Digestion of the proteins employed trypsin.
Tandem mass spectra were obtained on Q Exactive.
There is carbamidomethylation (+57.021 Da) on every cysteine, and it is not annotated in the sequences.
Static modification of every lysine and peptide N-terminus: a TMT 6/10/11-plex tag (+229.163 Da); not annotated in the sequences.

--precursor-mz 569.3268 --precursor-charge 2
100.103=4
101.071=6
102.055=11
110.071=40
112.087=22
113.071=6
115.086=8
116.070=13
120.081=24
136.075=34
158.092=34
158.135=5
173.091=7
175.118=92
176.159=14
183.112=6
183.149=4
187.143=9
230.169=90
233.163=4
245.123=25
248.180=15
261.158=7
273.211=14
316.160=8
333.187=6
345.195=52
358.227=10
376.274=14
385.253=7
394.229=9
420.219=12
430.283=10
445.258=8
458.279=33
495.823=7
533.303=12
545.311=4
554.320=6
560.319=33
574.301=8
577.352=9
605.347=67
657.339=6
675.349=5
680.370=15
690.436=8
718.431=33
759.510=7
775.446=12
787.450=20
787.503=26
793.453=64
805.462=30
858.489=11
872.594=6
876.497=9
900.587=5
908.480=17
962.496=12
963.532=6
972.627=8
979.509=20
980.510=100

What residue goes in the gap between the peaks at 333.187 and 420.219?
The peaks are 87.032 apart, matching serine (S) with residue mass 87.032.

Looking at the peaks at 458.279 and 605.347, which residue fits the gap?
The step is 147.068; phenylalanine (F) has residue mass 147.068 and matches it.

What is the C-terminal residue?
Arginine (R).

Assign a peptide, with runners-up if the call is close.
1) DLFLSASR | near certain, 99%

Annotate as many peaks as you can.
112.087 [Imm-R-17] | 120.081 [Imm-F] | 158.092 [y1-17] | 175.118 [y1] | 230.169 [whole tag] | 233.163 [int(LF-28)] | 245.123 [y2-17] | 261.158 [int(LF)] | 316.160 [y3-17] | 333.187 [y3] | 345.195 [b1] | 420.219 [y4] | 430.283 [a2] | 458.279 [b2] | 533.303 [y5] | 560.319 [precursor-18(2+)] | 577.352 [a3] | 605.347 [b3] | 680.370 [y6] | 690.436 [a4] | 718.431 [b4] | 775.446 [y7-18] | 787.450 [b5-18] | 793.453 [y7] | 805.462 [b5] | 858.489 [b6-18] | 876.497 [b6] | 963.532 [b7]

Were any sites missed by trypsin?
None.

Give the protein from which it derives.
Uncharacterized protein (NEMVEDRAFT_v1g218450, A7SW82), residues 162 to 169.